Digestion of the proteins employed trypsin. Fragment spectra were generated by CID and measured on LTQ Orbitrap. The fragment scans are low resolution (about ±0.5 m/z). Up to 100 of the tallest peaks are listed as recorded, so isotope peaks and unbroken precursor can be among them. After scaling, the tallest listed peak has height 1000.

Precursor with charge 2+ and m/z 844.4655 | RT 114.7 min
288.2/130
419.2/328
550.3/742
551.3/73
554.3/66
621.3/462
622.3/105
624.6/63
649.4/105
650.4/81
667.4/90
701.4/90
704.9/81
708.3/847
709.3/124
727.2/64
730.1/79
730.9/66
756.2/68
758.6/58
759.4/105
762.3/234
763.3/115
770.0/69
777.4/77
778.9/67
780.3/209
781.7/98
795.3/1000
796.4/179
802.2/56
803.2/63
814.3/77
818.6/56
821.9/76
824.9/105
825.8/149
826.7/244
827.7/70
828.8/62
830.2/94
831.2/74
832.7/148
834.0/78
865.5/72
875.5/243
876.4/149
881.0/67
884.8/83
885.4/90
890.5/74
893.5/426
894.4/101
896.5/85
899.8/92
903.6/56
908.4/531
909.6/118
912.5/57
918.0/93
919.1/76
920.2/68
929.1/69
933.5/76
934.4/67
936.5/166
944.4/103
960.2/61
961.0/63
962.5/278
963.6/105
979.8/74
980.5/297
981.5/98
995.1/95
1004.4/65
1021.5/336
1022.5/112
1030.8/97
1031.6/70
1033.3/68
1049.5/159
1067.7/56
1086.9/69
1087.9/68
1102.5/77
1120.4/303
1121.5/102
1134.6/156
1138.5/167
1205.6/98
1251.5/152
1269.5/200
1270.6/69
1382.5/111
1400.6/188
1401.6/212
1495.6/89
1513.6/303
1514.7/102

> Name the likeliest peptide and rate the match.
TANPVALLLSSAMMLR, 99%

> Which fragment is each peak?
288.2 is y2, 419.2 is y3, 550.3 is y4, 551.3 is y4 13C, 554.3 is b6, 621.3 is y5, 622.3 is y5 13C, 649.4 is b7-H2O, 667.4 is b7, 701.4 is y13++, 708.3 is y6, 709.3 is y6 13C, 762.3 is b8-H2O, 777.4 is y7-H2O, 780.3 is b8, 795.3 is y7, 796.4 is y7 13C, 865.5 is a9, 875.5 is b9-H2O, 890.5 is y8-H2O, 893.5 is b9, 894.4 is b9 13C, 908.4 is y8, 962.5 is b10-H2O, 963.6 is b10-H2O 13C, 980.5 is b10, 981.5 is b10 13C, 1004.4 is y9-NH3, 1021.5 is y9, 1022.5 is y9 13C, 1049.5 is b11-H2O, 1067.7 is b11, 1120.4 is b12-H2O, 1134.6 is y10, 1138.5 is b12, 1205.6 is y11, 1251.5 is b13-H2O, 1269.5 is b13, 1270.6 is b13 13C, 1400.6 is b14, 1401.6 is y13, 1495.6 is b15-H2O, 1513.6 is b15, 1514.7 is b15 13C

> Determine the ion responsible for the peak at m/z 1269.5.
m/z 1269.5 = b13; the first 13 residues (TANPVALLLSSAM), charge 1+.

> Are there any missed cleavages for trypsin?
Count: 0.

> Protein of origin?
Isocitrate dehydrogenase (NAD(+)) idh1 (KIW84_043148, A0A9D5ANQ3, Pisum sativum), residues 310 to 325.

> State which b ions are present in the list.
b6, b7, b8, b9, b10, b11, b12, b13, b14 and b15.